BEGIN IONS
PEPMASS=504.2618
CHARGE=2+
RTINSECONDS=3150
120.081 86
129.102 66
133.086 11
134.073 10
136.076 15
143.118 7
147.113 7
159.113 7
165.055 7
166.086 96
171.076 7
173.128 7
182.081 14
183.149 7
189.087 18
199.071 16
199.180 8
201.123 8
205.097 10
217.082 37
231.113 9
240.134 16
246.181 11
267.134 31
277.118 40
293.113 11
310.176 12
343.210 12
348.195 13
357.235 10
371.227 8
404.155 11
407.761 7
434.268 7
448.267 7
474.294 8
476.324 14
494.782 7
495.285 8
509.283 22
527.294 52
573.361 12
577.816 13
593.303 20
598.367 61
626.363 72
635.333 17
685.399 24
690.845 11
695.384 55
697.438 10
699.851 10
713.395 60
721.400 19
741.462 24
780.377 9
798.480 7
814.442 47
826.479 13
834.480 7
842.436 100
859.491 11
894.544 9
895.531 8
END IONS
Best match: RVSPSVSEF [98%]
Backbone bonds with an ion: 5 of 8 | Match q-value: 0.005 | Source protein: Endoglin (ENG, P17813) | Protein positions: 478-486 | Protein's organism: Homo sapiens | Precursor neutral mass: 1006.509 Da | Stretches of unproven order: R1-S3, P4-S5
Annotated peaks:
m/z 120.081: Imm-F
m/z 166.086: y1
m/z 189.087: SE-CO internal
m/z 199.071: SE-H2O internal
m/z 217.082: SE internal
m/z 277.118: y2-H2O
m/z 343.210: b3
m/z 348.195: b7-H2O++
m/z 509.283: b5-H2O
m/z 527.294: b5
m/z 598.367: a6
m/z 626.363: b6
m/z 685.399: a7
m/z 695.384: b7-H2O
m/z 713.395: b7
m/z 814.442: a8
m/z 842.436: b8

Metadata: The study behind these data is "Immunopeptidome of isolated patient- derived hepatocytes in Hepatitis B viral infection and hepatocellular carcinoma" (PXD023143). Derived from Homo sapiens. Conditions of this sample: extract: HLA-I bound peptides (immunoprecipitation). Protease: none. For these measurements the instrument was Orbitrap Fusion Lumos and fragmentation was done by HCD.